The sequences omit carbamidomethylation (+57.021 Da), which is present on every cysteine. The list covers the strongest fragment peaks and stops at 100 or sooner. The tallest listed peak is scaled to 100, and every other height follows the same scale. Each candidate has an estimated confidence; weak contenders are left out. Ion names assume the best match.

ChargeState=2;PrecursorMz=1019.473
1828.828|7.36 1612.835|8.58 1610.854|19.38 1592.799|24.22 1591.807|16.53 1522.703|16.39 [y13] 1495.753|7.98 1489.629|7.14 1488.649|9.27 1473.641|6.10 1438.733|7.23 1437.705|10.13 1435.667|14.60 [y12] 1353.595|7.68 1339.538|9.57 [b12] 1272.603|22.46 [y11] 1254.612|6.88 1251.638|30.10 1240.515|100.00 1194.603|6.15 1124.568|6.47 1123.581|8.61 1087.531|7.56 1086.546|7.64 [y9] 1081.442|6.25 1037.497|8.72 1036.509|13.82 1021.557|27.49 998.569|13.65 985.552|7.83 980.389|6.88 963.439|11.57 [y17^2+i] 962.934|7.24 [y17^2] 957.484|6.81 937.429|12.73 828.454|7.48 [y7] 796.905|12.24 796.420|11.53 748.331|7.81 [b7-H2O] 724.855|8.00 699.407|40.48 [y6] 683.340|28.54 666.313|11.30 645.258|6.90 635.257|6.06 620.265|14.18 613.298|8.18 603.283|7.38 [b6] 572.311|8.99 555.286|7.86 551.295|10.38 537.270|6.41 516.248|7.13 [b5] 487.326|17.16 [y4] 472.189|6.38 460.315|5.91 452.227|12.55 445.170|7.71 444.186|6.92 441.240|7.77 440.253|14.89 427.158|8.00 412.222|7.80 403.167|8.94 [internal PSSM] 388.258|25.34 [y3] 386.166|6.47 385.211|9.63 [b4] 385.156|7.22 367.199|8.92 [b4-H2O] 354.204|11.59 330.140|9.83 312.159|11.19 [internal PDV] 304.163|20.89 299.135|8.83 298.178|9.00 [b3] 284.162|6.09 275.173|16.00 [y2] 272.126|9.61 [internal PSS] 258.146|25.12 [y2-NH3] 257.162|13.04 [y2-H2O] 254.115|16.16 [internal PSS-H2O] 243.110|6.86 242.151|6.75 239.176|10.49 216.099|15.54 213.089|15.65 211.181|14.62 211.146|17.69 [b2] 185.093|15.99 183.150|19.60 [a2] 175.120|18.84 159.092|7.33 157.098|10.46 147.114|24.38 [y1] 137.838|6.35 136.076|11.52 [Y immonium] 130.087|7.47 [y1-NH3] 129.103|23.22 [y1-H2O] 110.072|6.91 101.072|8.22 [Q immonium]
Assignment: LPSSMSYGEEEEPDVLQK (confidence 99%)
Mods: none; Elemental formula: C87H136N20O34S; Explained intensity: 35%; Backbone bonds with an ion: 14 of 17; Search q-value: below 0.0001; Species: Candida albicans

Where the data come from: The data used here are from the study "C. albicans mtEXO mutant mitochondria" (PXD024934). Organism of origin: Candida albicans. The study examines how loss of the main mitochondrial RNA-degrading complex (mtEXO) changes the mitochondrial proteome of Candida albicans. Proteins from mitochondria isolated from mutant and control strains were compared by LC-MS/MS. Conditions of this sample: material: isolated mitochondria; extract: FASP trypsin digest. Digestion: trypsin. Run on LTQ Orbitrap Elite, fragmented with HCD.